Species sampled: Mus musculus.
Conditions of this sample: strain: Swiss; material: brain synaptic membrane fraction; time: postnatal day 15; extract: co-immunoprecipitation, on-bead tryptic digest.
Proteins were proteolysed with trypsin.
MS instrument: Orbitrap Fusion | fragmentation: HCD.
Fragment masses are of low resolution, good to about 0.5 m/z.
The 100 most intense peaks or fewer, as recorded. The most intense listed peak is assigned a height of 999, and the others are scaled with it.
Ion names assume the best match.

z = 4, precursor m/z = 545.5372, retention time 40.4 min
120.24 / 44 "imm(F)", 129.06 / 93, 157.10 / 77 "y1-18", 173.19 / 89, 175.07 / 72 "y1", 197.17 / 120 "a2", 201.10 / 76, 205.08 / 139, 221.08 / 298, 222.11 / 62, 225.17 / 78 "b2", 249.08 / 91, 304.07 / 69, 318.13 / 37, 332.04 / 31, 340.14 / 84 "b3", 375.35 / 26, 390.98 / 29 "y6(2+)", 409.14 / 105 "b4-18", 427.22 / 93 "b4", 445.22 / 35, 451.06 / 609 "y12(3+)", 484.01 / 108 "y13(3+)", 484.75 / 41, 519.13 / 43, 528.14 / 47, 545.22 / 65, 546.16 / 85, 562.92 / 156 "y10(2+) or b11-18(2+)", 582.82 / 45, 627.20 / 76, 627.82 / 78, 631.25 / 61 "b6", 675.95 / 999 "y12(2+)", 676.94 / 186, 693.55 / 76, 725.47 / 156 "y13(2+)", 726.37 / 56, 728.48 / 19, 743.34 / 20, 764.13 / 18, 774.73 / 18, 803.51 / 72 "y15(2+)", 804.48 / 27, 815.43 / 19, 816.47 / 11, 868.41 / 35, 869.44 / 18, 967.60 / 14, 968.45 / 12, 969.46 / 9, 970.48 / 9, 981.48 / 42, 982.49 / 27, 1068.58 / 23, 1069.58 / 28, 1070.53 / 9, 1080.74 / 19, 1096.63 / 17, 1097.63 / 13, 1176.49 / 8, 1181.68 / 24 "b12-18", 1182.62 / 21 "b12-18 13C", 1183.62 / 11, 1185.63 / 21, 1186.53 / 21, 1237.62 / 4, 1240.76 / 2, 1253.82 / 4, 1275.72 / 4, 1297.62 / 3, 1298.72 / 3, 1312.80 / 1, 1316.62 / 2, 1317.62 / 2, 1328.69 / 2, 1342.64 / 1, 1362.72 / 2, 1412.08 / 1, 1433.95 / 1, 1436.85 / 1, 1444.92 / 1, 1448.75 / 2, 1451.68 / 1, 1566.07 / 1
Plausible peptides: {"[-17.0265]-QIDSFGVVPESGSLKSPHRR": "99%"}
Modifications: cyclisation to pyroglutamate on the N-terminus
Formula: C95H151N29O30
Theoretical neutral mass: 2178.1182 Da
Bond coverage: 9 of 19
Stretches of unproven order: Q1-I2, P9-L14, K15-R19